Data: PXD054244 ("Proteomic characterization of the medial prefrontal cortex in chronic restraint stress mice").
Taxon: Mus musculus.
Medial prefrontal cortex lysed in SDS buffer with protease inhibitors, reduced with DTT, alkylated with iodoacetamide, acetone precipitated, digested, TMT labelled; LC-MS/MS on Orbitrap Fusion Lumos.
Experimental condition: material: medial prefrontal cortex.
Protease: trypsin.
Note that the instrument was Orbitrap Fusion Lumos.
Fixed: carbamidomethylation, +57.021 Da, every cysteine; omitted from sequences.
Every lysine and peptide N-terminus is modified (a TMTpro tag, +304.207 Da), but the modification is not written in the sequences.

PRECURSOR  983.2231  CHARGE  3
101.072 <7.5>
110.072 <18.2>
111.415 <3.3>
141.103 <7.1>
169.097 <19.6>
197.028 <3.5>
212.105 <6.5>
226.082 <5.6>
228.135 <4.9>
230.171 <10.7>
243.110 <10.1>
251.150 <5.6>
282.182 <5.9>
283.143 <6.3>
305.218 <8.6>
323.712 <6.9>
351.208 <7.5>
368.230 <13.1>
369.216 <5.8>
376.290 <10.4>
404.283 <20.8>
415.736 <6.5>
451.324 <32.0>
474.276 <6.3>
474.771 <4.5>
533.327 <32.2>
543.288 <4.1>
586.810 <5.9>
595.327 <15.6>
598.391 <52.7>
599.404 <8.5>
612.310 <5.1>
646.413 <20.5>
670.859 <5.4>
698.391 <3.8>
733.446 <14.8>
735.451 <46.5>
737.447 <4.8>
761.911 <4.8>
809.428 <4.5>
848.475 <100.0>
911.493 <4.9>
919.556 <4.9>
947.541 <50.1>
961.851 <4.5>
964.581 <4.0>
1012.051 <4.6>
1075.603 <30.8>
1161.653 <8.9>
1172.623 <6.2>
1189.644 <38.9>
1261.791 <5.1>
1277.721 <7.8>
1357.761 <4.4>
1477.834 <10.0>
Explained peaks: 451.324 is y1 +K, 598.391 is y2 +F, 735.451 is y3 +H, 368.230 is y3²⁺, 1277.721 is y8, 1477.834 is y10 +SI, 404.283 is b1 +V, 533.327 is b2 +E, 646.413 is b3 +L, 733.446 is b4 +S, 848.475 is b5 +D, 947.541 is b6 +V, 1075.603 is b7 +Q, 1189.644 is b8 +N, 1172.623 is b8-NH3, 376.290 is a1, 1161.653 is a8, 141.103 is int. PA-CO, 169.097 is int. PA, 212.105 is int. NP, 228.135 is int. VQ, 243.110 is int. QN, 251.150 is int. LH, 282.182 is int. PAI, 283.143 is int. NPA, 369.216 is int. PAIS, 101.072 is imm Q, 110.072 is imm H, 305.218 is intact tag
Candidate: VELSDVQNPAISITDNVLHFK, 0.99
Mods: only the fixed ones
Error: +5.5 ppm
Cleavages seen: 13 of 20
Protein's organism: Mus musculus
Residues the ladder does not order: P9-I11, S12-I13, T14-L18